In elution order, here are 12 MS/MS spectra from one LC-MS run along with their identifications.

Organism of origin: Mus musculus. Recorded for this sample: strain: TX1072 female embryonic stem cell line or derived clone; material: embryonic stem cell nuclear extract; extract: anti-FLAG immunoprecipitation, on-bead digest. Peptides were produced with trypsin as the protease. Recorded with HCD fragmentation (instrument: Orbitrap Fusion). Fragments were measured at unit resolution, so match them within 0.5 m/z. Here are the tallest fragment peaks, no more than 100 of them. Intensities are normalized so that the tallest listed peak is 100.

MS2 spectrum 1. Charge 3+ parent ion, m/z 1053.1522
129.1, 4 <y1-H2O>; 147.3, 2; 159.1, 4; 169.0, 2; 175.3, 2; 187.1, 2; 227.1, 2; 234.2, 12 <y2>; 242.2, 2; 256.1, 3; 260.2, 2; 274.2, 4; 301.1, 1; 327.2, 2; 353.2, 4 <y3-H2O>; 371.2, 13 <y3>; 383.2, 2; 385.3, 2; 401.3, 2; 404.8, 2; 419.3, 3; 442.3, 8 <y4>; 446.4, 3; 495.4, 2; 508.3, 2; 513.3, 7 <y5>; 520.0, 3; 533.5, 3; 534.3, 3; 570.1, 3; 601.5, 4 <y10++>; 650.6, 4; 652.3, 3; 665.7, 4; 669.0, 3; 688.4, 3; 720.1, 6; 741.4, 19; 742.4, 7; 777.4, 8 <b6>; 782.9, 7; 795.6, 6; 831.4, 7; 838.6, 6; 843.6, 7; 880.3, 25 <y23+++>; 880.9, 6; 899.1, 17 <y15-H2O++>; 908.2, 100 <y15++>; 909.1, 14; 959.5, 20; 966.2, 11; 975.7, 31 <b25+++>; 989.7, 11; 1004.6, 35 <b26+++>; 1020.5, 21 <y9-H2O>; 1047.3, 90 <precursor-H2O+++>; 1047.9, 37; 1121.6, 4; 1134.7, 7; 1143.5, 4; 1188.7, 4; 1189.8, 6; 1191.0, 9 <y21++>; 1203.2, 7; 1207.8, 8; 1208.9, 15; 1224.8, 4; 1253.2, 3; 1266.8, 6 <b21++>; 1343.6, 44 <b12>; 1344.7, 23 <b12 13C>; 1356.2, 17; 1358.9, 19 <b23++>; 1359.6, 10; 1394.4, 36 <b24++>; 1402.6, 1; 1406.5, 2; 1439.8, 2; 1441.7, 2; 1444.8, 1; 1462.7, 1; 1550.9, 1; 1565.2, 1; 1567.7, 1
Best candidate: LYQDTRGSYGSDPEEEEYRQQLAAHSK
Match confidence: highly likely
Chemical formula: C134H201N39O50 | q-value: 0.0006 | Measured neutral mass: 3156.435 Da

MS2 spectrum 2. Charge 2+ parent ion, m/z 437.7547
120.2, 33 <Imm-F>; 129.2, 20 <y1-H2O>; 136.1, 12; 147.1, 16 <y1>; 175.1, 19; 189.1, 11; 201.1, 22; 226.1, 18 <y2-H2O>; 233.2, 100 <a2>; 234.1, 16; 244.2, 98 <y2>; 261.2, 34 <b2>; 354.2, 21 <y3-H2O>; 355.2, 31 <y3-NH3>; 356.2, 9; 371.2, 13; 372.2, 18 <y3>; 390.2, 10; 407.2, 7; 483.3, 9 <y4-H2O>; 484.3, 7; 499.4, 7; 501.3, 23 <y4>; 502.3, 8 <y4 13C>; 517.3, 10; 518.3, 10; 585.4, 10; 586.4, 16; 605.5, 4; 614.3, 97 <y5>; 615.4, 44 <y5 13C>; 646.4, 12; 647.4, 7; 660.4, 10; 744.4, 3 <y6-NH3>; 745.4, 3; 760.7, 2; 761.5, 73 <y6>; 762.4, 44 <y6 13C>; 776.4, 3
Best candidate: IFLEQPK
Match confidence: almost certain
Chemical formula: C42H67N9O11 | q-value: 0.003 | Measured neutral mass: 873.495 Da

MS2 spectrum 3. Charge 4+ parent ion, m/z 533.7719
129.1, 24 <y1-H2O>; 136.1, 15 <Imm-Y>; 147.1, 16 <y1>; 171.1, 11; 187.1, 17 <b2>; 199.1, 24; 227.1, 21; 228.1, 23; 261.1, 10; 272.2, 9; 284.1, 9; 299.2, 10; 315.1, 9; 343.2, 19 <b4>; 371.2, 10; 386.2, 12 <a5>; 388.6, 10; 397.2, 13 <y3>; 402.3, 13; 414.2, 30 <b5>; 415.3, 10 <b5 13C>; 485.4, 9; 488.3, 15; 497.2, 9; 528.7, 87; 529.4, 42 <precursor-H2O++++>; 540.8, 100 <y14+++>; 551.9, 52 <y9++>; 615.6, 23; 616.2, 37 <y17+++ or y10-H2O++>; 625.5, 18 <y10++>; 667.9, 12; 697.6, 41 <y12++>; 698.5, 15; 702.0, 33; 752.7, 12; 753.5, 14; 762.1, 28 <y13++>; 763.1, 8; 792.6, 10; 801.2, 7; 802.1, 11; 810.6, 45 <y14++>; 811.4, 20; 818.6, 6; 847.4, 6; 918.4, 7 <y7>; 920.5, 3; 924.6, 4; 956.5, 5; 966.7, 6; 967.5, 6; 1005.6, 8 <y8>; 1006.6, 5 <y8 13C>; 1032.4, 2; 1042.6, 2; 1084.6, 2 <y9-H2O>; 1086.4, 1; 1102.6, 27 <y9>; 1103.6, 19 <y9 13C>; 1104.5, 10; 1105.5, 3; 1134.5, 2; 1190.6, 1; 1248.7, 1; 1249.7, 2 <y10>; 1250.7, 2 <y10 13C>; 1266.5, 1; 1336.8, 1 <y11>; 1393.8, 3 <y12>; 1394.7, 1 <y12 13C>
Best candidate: ADVGAVPEGSFPSTYKEHLK
Match confidence: almost certain
Chemical formula: C96H146N24O31 | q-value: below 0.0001 | Measured neutral mass: 2131.058 Da

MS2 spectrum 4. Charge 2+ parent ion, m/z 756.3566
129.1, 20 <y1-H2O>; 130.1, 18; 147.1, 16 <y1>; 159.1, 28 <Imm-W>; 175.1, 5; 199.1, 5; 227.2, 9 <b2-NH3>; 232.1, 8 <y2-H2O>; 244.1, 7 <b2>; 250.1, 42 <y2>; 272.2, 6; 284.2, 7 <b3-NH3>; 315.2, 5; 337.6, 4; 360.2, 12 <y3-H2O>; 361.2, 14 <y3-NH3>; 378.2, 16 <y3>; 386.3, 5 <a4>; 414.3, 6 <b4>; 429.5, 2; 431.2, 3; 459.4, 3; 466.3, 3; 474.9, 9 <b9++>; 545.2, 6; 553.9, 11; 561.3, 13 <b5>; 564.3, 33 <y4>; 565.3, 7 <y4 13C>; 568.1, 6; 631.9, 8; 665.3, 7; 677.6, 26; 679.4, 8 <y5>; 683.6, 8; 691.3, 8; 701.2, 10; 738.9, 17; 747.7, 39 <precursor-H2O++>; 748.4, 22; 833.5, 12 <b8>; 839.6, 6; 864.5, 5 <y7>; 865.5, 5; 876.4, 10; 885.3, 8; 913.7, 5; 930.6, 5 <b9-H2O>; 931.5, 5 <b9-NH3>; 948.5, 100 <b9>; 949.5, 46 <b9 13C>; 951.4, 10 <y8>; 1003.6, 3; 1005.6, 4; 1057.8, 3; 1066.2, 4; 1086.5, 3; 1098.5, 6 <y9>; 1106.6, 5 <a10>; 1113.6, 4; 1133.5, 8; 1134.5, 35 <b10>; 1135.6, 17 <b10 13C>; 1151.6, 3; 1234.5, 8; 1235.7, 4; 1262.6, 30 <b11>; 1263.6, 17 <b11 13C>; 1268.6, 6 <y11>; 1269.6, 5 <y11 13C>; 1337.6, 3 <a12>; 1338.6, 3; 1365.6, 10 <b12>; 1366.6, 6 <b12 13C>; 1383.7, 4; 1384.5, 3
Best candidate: SRGLFSANDWQCK
Match confidence: almost certain
Chemical formula: C65H98N20O20S | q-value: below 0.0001 | Measured neutral mass: 1510.699 Da

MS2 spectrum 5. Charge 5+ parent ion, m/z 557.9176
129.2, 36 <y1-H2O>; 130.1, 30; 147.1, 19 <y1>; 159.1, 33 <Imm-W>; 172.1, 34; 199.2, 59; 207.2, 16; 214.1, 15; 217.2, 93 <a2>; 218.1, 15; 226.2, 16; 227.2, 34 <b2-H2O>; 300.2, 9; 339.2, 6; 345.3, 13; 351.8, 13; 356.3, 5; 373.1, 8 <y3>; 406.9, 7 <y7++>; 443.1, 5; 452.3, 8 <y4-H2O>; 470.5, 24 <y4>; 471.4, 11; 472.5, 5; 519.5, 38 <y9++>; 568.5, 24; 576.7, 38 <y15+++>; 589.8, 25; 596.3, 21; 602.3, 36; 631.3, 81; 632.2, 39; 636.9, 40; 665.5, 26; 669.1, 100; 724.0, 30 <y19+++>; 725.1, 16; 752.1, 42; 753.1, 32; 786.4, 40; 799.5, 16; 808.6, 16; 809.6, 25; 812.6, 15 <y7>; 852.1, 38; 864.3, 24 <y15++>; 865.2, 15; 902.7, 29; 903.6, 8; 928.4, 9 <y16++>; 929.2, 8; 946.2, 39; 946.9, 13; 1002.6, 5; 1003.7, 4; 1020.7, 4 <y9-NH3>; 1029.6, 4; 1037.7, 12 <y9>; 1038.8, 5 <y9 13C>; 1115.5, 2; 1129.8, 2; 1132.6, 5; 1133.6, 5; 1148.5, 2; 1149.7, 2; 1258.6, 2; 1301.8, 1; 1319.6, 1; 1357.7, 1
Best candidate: MIWWANKEPRPPLEPQTIKPILK
Match confidence: almost certain
Chemical formula: C132H209N33O31S | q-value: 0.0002 | Measured neutral mass: 2784.552 Da

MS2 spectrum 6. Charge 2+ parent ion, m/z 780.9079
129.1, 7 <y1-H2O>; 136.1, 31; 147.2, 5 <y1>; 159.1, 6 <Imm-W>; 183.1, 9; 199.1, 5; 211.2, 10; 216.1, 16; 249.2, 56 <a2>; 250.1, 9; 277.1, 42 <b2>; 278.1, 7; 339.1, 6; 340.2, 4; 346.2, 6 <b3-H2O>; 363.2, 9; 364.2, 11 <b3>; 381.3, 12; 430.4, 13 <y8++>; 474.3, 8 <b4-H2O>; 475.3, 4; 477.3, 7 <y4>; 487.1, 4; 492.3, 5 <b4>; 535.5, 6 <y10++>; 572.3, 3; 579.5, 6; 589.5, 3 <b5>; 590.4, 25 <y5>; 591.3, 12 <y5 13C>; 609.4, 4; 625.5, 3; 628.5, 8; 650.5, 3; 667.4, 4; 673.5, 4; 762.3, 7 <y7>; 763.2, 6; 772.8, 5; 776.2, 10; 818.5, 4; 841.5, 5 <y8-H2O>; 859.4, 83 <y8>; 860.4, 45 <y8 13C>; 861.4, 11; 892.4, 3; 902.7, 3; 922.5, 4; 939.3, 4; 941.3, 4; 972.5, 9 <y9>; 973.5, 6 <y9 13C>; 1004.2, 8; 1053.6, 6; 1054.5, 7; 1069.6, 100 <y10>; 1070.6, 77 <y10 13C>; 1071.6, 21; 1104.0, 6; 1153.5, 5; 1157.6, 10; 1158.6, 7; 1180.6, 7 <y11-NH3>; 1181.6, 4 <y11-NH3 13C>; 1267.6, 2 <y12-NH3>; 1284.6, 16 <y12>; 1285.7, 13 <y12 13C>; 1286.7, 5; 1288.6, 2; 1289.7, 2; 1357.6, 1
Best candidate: YLSQPLPGDLGSWK
Match confidence: almost certain
Chemical formula: C73H109N17O21 | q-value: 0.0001 | Measured neutral mass: 1559.801 Da

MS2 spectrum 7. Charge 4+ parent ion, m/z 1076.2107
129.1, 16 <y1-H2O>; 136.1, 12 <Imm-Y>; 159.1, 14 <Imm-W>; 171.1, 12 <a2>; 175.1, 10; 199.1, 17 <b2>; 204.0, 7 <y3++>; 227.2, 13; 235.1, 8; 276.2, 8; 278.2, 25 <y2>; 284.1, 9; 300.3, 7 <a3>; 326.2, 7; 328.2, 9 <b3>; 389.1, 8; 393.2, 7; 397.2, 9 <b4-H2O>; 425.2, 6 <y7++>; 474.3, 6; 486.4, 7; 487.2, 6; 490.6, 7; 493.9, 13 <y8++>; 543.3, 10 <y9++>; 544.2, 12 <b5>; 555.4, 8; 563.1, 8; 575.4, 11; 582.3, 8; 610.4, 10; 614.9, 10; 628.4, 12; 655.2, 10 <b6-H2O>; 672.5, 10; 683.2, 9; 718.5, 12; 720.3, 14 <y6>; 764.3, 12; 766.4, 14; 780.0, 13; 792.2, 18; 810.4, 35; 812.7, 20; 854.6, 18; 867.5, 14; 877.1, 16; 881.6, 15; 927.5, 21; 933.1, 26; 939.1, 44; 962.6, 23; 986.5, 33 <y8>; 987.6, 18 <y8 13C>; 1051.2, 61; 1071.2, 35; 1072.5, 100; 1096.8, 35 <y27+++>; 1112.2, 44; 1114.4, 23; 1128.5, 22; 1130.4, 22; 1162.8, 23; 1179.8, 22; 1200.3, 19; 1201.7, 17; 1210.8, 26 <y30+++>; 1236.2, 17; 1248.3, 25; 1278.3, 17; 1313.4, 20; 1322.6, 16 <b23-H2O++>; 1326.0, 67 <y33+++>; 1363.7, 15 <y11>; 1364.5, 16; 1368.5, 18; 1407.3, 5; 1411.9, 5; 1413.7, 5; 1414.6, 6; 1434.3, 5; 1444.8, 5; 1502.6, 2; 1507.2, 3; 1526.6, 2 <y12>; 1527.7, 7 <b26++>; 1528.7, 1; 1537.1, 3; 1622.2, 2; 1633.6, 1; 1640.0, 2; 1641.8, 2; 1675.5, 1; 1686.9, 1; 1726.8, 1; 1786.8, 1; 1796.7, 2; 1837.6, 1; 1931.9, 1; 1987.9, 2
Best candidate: TPESEEENVEWETNRDDSDNGDINYDYVHELSLEMK
Match confidence: highly likely
Chemical formula: C180H265N47O74S | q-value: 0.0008 | Measured neutral mass: 4300.814 Da

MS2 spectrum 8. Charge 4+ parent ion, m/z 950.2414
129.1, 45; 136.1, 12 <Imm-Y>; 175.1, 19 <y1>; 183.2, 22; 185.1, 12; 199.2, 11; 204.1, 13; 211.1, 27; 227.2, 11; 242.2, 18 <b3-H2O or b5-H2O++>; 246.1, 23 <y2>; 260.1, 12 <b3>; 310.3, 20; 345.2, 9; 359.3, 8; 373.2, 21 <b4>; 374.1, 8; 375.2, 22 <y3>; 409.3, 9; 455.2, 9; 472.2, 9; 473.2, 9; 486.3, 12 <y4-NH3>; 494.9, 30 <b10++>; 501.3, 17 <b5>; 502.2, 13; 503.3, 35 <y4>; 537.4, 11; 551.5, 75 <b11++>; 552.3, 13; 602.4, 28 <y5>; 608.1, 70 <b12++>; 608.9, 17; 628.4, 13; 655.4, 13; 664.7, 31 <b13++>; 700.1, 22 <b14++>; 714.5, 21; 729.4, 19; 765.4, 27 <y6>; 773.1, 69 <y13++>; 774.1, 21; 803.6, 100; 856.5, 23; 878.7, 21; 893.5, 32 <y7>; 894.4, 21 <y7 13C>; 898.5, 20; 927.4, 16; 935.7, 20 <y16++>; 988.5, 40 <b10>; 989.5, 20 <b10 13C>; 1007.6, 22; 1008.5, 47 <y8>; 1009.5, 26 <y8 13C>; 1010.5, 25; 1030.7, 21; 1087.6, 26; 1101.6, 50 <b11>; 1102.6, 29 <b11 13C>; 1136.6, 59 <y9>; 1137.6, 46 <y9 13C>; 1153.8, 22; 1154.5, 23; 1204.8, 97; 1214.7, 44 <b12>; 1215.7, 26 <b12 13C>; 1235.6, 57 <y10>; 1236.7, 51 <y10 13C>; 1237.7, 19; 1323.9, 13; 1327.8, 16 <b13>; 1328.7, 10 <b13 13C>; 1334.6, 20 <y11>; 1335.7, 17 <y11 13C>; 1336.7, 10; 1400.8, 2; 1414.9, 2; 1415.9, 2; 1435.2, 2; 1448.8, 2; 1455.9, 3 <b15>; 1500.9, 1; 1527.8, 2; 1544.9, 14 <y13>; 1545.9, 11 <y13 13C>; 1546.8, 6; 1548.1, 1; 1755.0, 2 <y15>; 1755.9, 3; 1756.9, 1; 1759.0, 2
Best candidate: TSALKPSSSELLLAGSGAEEDPLPLVVQDQYVQEAR
Match confidence: almost certain
Chemical formula: C165H269N43O59 | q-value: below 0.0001 | Measured neutral mass: 3796.936 Da

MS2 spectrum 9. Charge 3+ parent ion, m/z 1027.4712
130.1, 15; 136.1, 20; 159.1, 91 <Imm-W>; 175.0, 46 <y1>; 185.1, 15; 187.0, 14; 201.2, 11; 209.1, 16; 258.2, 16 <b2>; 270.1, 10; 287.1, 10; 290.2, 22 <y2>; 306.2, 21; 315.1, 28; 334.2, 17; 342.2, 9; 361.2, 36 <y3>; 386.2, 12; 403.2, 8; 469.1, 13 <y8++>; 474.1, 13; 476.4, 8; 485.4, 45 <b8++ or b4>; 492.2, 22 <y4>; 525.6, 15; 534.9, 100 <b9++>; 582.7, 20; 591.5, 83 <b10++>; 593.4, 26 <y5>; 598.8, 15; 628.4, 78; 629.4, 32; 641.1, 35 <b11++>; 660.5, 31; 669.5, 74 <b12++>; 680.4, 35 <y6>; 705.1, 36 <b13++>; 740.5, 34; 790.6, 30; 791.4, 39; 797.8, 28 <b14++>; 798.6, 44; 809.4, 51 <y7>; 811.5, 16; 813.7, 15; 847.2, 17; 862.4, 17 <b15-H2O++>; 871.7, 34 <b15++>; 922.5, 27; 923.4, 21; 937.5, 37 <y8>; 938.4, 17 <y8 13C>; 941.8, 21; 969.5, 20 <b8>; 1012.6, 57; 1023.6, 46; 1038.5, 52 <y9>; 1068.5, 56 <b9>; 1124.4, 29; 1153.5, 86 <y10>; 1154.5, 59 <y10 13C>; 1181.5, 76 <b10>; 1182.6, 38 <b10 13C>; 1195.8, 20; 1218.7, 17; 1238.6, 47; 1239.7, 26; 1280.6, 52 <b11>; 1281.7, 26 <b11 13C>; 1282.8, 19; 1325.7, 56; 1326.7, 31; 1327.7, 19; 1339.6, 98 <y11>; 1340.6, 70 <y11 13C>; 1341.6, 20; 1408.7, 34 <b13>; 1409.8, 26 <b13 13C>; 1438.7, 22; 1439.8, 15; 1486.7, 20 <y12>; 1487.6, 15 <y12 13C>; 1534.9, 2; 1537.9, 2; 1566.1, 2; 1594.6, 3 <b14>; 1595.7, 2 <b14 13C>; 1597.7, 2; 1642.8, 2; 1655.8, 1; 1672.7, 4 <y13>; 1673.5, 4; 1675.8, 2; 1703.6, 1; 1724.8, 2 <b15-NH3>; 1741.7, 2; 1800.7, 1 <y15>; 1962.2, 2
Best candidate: QEARPEEEVLVGAWFWDTQESTMADR
Match confidence: almost certain
Chemical formula: C134H198N36O46S | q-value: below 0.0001 | Measured neutral mass: 3079.392 Da

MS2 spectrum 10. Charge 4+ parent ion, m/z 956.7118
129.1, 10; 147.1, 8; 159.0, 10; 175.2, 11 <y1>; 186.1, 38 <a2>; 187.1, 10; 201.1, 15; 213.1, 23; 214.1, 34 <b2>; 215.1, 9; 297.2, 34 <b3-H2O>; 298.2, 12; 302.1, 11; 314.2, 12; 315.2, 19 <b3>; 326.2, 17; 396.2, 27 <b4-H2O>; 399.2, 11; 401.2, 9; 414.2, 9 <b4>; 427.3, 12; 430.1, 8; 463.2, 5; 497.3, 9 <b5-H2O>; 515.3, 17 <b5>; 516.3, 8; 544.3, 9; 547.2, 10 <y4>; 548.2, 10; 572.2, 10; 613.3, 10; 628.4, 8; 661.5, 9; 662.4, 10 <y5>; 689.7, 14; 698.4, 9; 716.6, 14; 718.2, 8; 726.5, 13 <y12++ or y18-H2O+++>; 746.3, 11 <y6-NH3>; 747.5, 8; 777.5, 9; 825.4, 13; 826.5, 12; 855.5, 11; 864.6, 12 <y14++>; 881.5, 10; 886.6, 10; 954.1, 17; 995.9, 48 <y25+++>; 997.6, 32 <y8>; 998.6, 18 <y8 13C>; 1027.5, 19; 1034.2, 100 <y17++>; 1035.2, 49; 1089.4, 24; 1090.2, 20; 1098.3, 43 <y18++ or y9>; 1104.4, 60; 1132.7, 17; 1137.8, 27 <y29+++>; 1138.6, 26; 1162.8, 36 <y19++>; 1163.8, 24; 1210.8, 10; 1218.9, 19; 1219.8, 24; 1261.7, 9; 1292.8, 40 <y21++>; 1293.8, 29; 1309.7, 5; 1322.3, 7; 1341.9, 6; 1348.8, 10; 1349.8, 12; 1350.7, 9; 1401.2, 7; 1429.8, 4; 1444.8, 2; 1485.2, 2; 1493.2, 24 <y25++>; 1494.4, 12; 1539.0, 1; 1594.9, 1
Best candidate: NVTVTPDLPSCIFLEQPELFEESHTPHTDLQMR
Match confidence: almost certain
Chemical formula: C168H259N43O55S2 | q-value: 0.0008 | Measured neutral mass: 3822.818 Da

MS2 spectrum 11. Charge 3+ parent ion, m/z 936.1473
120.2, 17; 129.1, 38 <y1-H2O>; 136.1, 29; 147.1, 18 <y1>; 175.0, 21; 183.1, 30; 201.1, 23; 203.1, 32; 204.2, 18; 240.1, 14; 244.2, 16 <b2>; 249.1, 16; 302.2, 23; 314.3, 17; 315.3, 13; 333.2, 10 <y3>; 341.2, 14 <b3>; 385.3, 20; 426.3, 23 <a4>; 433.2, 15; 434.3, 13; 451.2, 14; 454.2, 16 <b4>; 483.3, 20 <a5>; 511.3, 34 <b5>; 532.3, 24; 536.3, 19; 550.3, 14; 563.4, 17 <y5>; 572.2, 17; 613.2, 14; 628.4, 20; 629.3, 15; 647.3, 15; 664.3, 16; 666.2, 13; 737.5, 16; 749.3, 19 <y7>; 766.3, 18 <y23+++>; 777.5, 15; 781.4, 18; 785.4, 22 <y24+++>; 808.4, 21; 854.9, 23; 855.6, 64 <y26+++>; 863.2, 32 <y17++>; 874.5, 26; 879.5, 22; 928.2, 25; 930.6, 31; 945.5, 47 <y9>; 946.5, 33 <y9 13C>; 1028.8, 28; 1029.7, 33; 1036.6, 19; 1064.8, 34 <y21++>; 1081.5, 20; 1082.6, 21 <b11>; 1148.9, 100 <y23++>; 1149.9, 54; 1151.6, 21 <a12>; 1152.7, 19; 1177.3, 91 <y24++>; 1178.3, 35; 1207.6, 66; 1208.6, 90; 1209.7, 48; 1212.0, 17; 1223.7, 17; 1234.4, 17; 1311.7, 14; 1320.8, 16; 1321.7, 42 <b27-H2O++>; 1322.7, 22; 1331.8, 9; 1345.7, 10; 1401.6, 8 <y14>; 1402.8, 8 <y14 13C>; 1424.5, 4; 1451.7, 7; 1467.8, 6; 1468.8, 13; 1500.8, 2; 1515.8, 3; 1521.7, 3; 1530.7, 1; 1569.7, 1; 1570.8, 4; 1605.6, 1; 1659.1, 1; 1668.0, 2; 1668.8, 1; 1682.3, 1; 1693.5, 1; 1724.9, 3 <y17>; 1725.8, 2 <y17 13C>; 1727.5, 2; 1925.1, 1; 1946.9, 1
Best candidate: WGPLGPAASNMPLLGDVGKPVADMVEGK
Match confidence: almost certain
Chemical formula: C125H200N32O37S2 | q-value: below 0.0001 | Measured neutral mass: 2805.420 Da

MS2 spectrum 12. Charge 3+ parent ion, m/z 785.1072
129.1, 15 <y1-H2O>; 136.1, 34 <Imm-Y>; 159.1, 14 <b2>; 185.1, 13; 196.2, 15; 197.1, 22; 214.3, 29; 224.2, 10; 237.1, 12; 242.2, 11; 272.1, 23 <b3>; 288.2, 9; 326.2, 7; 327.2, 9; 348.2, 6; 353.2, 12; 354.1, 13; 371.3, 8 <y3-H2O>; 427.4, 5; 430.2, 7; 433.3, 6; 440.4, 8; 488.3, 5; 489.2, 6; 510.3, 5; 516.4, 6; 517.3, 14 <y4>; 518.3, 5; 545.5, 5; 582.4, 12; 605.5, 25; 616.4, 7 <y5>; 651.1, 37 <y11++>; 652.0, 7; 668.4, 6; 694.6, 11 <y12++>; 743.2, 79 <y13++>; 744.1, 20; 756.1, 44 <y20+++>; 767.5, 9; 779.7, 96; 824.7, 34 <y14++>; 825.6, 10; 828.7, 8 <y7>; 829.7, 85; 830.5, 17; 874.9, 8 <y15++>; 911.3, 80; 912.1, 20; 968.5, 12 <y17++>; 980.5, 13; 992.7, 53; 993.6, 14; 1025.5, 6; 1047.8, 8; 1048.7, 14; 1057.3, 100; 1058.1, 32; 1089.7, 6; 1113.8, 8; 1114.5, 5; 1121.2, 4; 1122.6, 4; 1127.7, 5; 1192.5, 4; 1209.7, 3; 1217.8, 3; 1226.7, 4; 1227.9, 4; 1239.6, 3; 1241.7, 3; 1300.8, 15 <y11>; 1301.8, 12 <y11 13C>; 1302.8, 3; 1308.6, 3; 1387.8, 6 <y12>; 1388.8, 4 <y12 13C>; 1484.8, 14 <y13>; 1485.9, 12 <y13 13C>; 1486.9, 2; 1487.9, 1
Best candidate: SAIFSVTYPSPDIFLVVKLEK
Match confidence: almost certain
Chemical formula: C113H177N23O31 | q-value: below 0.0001 | Measured neutral mass: 2352.300 Da